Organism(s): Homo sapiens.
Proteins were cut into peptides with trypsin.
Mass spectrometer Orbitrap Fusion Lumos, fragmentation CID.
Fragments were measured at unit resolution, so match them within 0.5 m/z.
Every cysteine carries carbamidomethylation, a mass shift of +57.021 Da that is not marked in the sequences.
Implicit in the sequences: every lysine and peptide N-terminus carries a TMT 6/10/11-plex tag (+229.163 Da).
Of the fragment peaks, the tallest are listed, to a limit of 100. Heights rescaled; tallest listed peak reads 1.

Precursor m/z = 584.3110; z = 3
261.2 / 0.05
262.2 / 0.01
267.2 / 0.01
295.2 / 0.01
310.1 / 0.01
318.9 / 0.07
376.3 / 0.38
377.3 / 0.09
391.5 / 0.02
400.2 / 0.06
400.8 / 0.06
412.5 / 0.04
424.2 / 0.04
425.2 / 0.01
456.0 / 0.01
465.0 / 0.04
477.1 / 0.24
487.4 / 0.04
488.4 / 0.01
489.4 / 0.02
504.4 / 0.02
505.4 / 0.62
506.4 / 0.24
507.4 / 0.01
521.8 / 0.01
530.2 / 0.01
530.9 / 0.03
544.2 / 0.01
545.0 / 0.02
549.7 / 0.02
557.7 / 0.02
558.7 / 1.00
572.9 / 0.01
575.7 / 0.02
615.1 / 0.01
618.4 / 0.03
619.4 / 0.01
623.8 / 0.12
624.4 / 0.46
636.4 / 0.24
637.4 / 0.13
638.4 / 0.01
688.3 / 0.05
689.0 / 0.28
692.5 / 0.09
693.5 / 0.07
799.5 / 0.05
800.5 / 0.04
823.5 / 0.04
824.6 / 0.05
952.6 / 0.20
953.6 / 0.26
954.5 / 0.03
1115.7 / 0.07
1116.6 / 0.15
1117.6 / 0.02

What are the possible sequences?
YSLVMEYMEK (prob. 99%)

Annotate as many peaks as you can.
318.9 is y3^2+, 376.3 is y1, 377.3 is y1 13C, 400.2 is y4^2+, 412.5 is b5^2+, 465.0 is y5^2+, 477.1 is b6^2+, 487.4 is y2-H2O, 488.4 is y2-H2O 13C, 505.4 is y2, 506.4 is y2 13C, 558.7 is b7^2+, 618.4 is y3-H2O, 619.4 is y3-H2O 13C, 623.8 is b8^2+, 636.4 is y3, 688.3 is b9^2+, 692.5 is b4, 799.5 is y4, 823.5 is b5, 952.6 is b6, 1115.7 is b7

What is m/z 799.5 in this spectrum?
m/z 799.5 = y4; the last 4 residues (YMEK), charge 1+.